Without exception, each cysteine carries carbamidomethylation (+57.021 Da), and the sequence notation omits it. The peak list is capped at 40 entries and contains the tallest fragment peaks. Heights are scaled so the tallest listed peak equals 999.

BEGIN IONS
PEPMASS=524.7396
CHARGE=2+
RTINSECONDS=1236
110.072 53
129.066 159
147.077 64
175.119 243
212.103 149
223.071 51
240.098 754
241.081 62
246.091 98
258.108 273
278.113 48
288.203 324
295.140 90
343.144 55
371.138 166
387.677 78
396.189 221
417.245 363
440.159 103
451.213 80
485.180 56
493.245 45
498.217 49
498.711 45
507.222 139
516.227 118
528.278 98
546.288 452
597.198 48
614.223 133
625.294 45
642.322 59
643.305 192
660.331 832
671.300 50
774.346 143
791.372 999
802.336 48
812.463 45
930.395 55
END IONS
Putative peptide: EQMNEELR
Chance of being right: 99%
Not ruled out: none
Molecular formula: C41H69N13O17S
Mass error: -0.8 ppm
Share of listed intensity explained: 81%
Cleavages seen: 6 of 7
Measured neutral mass: 1047.465 Da
Residues the ladder does not order: E1-Q2
Assignments:
175.12 → y1
240.10 → b2-H2O
241.08 → b2-NH3
246.09 → internal MN
258.11 → b2
288.20 → y2
371.14 → b3-H2O
387.68 → y6-NH3^2
396.19 → y6^2
417.25 → y3
451.21 → y7-H2O^2
485.18 → b4-H2O
516.23 → precursor-NH3^2
528.28 → y4-H2O
546.29 → y4
614.22 → b5-H2O
642.32 → y5-H2O
643.31 → y5-NH3
660.33 → y5
774.35 → y6-NH3
791.37 → y6

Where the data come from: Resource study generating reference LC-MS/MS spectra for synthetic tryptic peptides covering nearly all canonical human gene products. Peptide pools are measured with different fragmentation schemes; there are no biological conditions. Sample conditions: run type: standard. The experiment used HCD for fragmentation. Material: synthetic peptides.